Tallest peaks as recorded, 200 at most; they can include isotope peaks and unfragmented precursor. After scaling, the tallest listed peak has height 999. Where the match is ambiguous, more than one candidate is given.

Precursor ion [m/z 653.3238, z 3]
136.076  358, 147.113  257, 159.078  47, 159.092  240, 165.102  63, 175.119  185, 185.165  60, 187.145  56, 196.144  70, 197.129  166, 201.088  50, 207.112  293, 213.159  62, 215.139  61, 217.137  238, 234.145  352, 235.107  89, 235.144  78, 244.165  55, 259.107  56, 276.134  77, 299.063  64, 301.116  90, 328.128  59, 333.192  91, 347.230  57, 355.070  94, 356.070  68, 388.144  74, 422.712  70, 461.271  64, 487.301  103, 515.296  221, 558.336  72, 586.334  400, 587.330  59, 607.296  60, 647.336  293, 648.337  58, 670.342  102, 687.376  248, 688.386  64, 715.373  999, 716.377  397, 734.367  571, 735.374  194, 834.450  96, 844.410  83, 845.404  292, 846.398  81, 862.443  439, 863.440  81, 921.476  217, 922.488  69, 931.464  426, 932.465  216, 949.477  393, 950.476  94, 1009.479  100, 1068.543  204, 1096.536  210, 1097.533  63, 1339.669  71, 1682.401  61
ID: RTGSLAEFSFQSGENISK
Probability correct: 0.99
Next best: none close
Mods: none | Formula: C84H132N24O30 | Monoisotopic mass: 1956.9541 Da | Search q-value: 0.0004 | From protein: Jacalin-type lectin domain-containing protein (DPMN_032081, A0A9D4M163) | Neutral mass: 1956.950 Da | Order not fixed by the main ion series: R1-L5, G13-E14
Annotation:
147.11 y1
234.15 y2
347.23 y3
461.27 y4
647.34 y6
734.37 y7
515.30 b5
586.33 b6
715.37 b7
862.44 b8
949.48 b9
1096.54 b10
844.41 y8-H2O
931.46 b9-H2O
487.30 a5
558.34 a6
687.38 a7
834.45 a8
921.48 a9
1068.54 a10
159.08 internal TG
201.09 internal AE
207.11 internal FS-CO
235.11 internal FS
276.13 internal FQ
301.12 internal GEN
388.14 internal SGEN
648.34 y6+i
716.38 b7+i
735.37 y7+i
863.44 b8+i
932.47 b9-H2O+i
950.48 b9+i
1097.53 b10+i

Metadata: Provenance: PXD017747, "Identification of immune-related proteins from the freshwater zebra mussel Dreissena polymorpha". Organism(s): Dreissena polymorpha. Enzymatic digestion was performed using trypsin. The mass spectrometer used for acquisition was Q Exactive HF.